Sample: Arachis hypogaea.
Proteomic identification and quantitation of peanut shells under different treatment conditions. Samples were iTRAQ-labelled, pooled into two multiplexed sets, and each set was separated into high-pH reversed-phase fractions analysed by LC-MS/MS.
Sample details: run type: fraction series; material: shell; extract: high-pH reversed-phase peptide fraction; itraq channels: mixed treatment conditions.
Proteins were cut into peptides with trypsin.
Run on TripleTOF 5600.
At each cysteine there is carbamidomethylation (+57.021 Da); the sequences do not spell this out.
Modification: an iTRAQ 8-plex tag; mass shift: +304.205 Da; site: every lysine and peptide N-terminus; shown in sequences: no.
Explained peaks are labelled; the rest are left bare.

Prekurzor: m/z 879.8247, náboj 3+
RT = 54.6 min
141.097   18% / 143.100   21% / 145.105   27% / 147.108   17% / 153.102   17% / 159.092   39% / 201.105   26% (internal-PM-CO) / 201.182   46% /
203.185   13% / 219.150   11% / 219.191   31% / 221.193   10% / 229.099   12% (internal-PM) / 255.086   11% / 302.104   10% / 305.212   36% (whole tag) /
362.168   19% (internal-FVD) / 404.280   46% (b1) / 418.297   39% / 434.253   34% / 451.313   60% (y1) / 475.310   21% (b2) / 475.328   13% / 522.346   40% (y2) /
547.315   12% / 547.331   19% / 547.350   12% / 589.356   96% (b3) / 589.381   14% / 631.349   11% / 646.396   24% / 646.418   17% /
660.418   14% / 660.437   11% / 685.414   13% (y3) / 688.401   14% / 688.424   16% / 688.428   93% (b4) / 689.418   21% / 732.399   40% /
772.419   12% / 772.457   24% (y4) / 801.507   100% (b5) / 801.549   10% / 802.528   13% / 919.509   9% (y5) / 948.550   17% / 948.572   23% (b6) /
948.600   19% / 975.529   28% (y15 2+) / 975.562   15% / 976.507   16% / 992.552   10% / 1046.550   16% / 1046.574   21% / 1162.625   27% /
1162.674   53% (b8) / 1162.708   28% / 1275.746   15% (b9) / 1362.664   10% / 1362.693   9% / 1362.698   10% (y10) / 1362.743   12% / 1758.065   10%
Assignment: VANVIFVDLPMGTGFSYAK
Match confidence: 99%
Mods: only the fixed ones | Monoisotopic mass: 2636.4498 Da | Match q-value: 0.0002 | Precursor neutral mass: 2636.452 Da | Residues whose order the peaks leave open: V7-D8, P10-G14